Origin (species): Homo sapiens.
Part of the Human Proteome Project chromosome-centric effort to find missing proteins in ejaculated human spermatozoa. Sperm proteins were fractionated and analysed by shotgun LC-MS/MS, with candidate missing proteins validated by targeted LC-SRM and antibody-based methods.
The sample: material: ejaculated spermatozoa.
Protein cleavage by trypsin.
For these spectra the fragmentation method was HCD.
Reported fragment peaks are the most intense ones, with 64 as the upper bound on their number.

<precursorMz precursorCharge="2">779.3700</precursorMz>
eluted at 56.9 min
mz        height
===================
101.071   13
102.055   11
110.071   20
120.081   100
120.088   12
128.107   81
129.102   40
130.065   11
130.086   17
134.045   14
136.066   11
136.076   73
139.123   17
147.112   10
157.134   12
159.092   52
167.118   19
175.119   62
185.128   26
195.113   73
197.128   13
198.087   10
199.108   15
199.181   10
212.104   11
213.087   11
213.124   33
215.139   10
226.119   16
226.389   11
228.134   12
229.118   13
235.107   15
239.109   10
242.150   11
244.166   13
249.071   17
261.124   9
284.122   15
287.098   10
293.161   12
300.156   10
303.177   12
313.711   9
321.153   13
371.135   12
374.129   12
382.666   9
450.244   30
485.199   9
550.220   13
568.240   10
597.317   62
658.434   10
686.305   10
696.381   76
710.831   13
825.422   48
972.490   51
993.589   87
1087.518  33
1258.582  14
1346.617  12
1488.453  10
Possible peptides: {"(+42.01)-LGSGNDFEVFFQR": "99%"}
Mods: acetylation on the N-terminus; Molecular formula: C71H100N18O22; Calculated mass: 1556.7260 Da; Precursor error: -0.3 ppm; Measured neutral mass: 1556.725 Da; Order taken from the database: L1-G2, G4-N5
Assignments:
101.07: Q immonium
102.06: E immonium
120.08: F immonium
128.11: a(1)
175.12: y(1)
185.13: a(2)
195.11: b(2)-H2O
213.12: b(2)
229.12: int. EV
287.10: int. GND
300.16: b(3)
303.18: y(2)
374.13: int. SGND
450.24: y(3)
568.24: b(6)-H2O
597.32: y(4)
696.38: y(5)
825.42: y(6)
972.49: y(7)
1087.52: y(8)
1258.58: y(10)